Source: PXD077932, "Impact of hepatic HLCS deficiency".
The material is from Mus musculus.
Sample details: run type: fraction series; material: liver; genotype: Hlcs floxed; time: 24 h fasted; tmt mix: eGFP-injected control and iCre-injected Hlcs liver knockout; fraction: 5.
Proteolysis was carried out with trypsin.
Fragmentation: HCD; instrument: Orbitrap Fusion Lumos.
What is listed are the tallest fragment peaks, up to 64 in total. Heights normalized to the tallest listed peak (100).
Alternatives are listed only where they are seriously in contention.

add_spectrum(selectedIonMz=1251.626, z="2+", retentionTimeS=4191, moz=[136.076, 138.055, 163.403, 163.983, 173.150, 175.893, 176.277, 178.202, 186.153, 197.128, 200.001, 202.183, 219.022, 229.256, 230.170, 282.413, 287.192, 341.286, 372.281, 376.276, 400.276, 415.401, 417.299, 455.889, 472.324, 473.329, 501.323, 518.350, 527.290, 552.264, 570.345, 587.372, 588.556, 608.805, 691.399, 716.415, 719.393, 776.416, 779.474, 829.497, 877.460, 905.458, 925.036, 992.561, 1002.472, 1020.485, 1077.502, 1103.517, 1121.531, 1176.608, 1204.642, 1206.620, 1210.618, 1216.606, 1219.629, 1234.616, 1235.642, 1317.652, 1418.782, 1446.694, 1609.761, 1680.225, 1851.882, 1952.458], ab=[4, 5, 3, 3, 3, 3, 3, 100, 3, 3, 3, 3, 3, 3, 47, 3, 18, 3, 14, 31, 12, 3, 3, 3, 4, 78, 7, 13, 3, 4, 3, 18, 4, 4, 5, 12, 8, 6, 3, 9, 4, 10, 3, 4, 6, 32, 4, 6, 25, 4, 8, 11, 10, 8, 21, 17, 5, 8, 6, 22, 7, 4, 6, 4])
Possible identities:
#1 [TMT6plex]-GITW[Dioxidation]GEDTLM[Oxidation]EYLENPK[TMT6plex] - 0.90
PTMs: a TMT 6/10/11-plex tag on the N-terminus, dioxidation on W4, oxidation on M10 and a TMT 6/10/11-plex tag on K17
Elemental formula: C105[13C]8H174N22[15N]2O37S
Monoisotopic mass: 2501.2402 Da
Cleavages seen: 15 of 16
Precursor neutral mass: 2501.237 Da
Residues the ladder does not order: M10-E11
Identified fragments:
376.276	y1
473.329	y2
587.372	y3
716.415	y4
829.497	y5
992.561	y6
287.192	b1
400.276	b2
501.323	b3
719.393	b4
776.416	b5
905.458	b6
1020.485	b7
1121.531	b8
1234.616	b9
570.345	y3-NH3
1204.642	y8-CH4SO
1418.782	y10-CH4SO
1002.472	b7-H2O
1103.517	b8-H2O
1216.606	b9-H2O
1317.652	b10-CH4SO
1446.694	b11-CH4SO
1609.761	b12-CH4SO
1851.882	b14-CH4SO
372.281	a2
691.399	a4
877.460	a6
1206.620	a9
1219.629	precursor-CH4SO 2+
136.076	imm Y
230.170	whole tag